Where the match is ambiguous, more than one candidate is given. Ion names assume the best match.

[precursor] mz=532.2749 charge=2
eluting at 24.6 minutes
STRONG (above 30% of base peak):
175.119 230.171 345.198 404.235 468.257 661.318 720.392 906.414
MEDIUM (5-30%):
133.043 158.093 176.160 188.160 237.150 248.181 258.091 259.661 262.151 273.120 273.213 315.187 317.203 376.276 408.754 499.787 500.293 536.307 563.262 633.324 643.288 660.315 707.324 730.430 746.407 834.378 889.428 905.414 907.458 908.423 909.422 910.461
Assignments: immonium C(cam) = 133.043; y1-17 = 158.093; y1 = 175.119; tag ion = 230.171; y2-17 = 273.120; b1 = 317.203; b2 = 404.235; y4 = 563.262; a4 = 633.324; y5-17 = 643.288; y5 = 660.315; b4 = 661.318; b6 = 889.428
Best candidate: (tmt)-SSPC(cam)LDR
How sure: very strong
Monoisotopic mass: 1062.5331 Da | Error: +2.0 ppm | Matched intensity: 45% | Species: Mus musculus | Measured neutral mass: 1062.535 Da

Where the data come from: organism=Mus musculus. Conditions of this sample: material: spinal cord, Triton X-100 insoluble fraction; extract: 0.5% Triton X-100 insoluble fraction. The proteins had been digested by trypsin. The measurements were made on Orbitrap Fusion Lumos.